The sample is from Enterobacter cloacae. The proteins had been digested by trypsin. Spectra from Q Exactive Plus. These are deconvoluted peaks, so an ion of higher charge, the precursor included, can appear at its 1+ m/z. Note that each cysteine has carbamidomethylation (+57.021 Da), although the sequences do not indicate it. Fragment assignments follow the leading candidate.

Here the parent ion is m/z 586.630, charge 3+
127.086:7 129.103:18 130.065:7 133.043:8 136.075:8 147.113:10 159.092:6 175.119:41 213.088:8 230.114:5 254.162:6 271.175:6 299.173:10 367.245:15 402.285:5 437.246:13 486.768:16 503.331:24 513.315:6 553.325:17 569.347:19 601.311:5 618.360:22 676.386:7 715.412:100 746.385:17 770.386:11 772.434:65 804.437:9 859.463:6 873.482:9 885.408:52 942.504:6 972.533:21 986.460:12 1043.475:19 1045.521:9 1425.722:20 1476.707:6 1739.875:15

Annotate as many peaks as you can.
175.119 [y(1) +R], 402.285 [y(3) +VK], 503.331 [y(4) +T], 618.360 [y(5) +D], 715.412 [y(6) +P], 772.434 [y(7) +G], 873.482 [y(8) +T], 437.246 [y(8) 2+], 1045.521 [y(10) +GD], 254.162 [b(2) +RP], 367.245 [b(3) +L], 553.325 [b(4) +W], 770.386 [b(6) +CG], 885.408 [b(7) +D], 986.460 [b(8) +T], 1043.475 [b(9) +G], 213.088 [int(PD)], 133.043 [immonium C(cam)], 159.092 [immonium W]

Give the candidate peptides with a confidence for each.
RPLWCGDTGPDTVKR
Estimated confidence: 99%